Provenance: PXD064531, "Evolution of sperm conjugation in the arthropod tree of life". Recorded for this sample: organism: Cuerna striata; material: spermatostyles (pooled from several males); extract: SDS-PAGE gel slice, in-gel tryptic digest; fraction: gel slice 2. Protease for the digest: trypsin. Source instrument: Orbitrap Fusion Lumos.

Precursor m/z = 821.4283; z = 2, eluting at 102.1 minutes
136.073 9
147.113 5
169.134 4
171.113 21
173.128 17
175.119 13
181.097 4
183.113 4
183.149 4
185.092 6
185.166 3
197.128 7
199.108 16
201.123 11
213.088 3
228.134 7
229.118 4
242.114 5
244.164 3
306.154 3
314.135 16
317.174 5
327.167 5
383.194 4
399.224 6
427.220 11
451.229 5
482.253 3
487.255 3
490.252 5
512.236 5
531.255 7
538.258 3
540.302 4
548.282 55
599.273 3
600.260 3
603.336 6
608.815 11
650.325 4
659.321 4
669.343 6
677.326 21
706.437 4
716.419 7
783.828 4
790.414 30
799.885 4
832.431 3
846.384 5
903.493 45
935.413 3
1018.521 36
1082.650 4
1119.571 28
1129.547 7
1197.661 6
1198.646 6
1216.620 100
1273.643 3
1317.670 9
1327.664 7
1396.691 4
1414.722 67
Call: GAVPTPTDLLEPFER
Confidence: 0.99
Lower-ranked matches: n/a
Matched intensity: 76% | Backbone bonds with an ion: 11 of 14 | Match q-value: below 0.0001 | Residues whose order the peaks leave open: G1-V3, F13-E14
Fragment assignments: 175.119 -> y1, 451.229 -> y3, 548.282 -> y4, 677.326 -> y5, 790.414 -> y6, 903.493 -> y7, 1018.521 -> y8, 1119.571 -> y9, 1216.620 -> y10, 608.815 -> y10++, 1317.670 -> y11, 1414.722 -> y12, 228.134 -> b3, 531.255 -> y4-NH3, 659.321 -> y5-H2O, 169.134 -> internal VP-CO, 171.113 -> internal AV, 181.097 -> internal PT-H2O, 197.128 -> internal VP, 199.108 -> internal PT, 201.123 -> internal DL-CO, 229.118 -> internal DL, 314.135 -> internal PTD, 427.220 -> internal PTDL, 487.255 -> internal LEPF, 512.236 -> internal PTPTD, 540.302 -> internal PTDLL, 669.343 -> internal PTDLLE